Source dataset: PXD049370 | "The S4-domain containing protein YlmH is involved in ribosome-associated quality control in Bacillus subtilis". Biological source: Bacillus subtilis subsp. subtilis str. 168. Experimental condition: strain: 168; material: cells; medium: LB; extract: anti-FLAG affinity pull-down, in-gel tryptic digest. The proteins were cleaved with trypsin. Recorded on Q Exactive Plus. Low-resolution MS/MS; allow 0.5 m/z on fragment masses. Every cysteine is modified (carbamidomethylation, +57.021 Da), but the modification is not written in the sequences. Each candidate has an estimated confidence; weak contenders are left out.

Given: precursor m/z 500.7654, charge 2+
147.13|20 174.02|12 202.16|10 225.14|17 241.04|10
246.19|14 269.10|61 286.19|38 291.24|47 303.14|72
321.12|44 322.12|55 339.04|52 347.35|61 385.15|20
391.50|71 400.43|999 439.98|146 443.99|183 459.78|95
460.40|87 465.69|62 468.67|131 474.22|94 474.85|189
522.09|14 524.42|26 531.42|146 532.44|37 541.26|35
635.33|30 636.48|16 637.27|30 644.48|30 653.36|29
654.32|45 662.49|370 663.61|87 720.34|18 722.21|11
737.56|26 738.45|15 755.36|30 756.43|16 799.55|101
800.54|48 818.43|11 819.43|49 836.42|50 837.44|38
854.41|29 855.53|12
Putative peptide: NSHMALTVK
Posterior probability: 99%
Next best: none in contention
Mods: none | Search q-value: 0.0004 | From protein: Cell wall-associated protease (wprA, P54423) | Position in protein: 72-80 | Protein's organism: Bacillus subtilis | Measured neutral mass: 999.516 Da | Residues the ladder does not order: none
Marked peaks:
mz,ion
202.16,b2
321.12,b3-H2O
322.12,b3-NH3
347.35,y3
400.43,y7^2
443.99,y8^2
460.40,y4
524.42,b5-NH3
531.42,y5
532.44,y5 iso1
541.26,b5
637.27,b6-NH3
644.48,y6-H2O
654.32,b6
662.49,y6
663.61,y6 iso1
737.56,b7-H2O
755.36,b7
756.43,b7 iso1
799.55,y7
800.54,y7 iso1
836.42,b8-H2O
854.41,b8
855.53,b8 iso1